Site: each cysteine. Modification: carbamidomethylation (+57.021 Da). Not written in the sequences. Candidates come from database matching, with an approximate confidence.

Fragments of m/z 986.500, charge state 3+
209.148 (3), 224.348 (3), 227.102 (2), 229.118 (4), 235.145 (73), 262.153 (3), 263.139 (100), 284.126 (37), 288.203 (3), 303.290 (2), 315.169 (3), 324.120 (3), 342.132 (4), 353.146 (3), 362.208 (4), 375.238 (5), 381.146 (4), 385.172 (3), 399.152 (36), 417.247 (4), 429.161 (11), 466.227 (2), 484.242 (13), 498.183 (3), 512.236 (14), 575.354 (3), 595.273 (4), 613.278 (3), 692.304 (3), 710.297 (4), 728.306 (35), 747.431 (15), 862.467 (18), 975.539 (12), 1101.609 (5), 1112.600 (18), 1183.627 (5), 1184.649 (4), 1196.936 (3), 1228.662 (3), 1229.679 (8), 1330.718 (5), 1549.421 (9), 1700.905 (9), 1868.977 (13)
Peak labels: 262.15 [y2+], 375.24 [y3+], 575.35 [y5+], 747.43 [y7+], 862.47 [y8+], 975.54 [y9+], 1112.60 [y10+], 1183.63 [y11+], 1330.72 [y12+], 1700.91 [y16+], 1868.98 [y18+], 263.14 [b2+], 362.21 [b3+], 235.15 [a2+], 229.12 [int. DL], 284.13 [int. PAD], 385.17 [int. TDPA], 399.15 [int. PADD], 512.24 [int. PADDL]
Suggested sequence: VYVPADDLTDPAPATTFAHLDATTVLSR, 90%
Molecular formula: C132H205N33O44
From protein: ATP synthase subunit beta (SMACR_04164, A0A8S8ZKG8)
Location: 348-375
Protein's organism: Sordaria macrospora
Precursor neutral mass: 2956.478 Da
Order not fixed by the main ion series: V1-Y2, P4-D10, P11-A12, P13-T16, A22-T23, T24-V25, S27-R28

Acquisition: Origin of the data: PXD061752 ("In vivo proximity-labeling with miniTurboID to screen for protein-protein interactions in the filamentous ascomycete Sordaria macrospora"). In terms of species, the sample is from Sordaria macrospora. Conditions of this sample: material: mycelium, biotin affinity-enriched proteins; medium: Biomalt maize medium. Enzyme: trypsin. Note that the instrument was Q Exactive HF. These are deconvoluted peaks, so an ion of higher charge, the precursor included, can appear at its 1+ m/z.